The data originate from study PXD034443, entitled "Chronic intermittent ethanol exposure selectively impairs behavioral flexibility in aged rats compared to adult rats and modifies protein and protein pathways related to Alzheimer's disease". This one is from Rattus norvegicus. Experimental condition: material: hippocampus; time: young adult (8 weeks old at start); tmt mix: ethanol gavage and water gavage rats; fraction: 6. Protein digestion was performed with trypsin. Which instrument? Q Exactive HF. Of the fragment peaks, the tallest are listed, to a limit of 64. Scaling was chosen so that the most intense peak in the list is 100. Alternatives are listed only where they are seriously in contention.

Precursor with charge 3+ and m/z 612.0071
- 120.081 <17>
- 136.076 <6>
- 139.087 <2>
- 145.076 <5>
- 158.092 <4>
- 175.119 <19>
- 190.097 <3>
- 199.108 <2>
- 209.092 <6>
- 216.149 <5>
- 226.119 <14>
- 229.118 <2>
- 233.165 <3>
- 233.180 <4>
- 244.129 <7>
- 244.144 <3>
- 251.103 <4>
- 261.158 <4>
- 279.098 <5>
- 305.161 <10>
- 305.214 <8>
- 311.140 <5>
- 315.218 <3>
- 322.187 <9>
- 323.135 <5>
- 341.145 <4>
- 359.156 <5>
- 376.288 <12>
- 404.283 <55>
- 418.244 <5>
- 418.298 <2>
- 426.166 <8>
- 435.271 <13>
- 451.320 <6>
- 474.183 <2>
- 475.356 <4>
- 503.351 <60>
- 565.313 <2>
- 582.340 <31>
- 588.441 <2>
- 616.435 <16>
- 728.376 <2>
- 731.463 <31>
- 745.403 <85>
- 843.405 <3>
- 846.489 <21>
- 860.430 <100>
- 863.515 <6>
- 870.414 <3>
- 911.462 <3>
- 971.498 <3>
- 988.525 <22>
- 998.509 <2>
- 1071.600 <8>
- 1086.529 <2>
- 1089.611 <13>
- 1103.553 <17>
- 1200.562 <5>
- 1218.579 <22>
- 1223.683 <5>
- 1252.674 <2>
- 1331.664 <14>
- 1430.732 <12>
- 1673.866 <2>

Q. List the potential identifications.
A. VVLDDK[TMTpro]DYFLFR, probability 0.99

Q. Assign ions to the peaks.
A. 860.430 is y6, 745.403 is y5, 582.340 is y4, 175.119 is y1, 120.081 is immonium F, 435.271 is y3, 1089.611 is b7, 305.161 is y2-NH3, 322.187 is y2, 426.166 is int. DYF, 1071.600 is b7-H2O, 305.214 is cleaved tag, 136.076 is immonium Y, 279.098 is int. DY, 418.244 is y3-NH3, 311.140 is int. YF, 261.158 is int. FL, 158.092 is y1-NH3, 251.103 is int. DY-CO, 843.405 is y6-NH3, 233.165 is int. FL-CO, 229.118 is int. LD, 565.313 is y4-NH3, 728.376 is y5-NH3, 1252.674 is b8

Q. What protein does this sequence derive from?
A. 10 kDa heat shock protein, mitochondrial (Hspe1, P26772), residues 81 to 92 (other genes whose proteins hold it: 1).

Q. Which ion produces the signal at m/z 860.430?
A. Identity of m/z 860.430: y6 - the last 6 residues (DYFLFR), charge 1+.

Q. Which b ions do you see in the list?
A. b7 and b8.

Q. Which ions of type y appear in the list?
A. y1, y2, y3, y4, y5 and y6.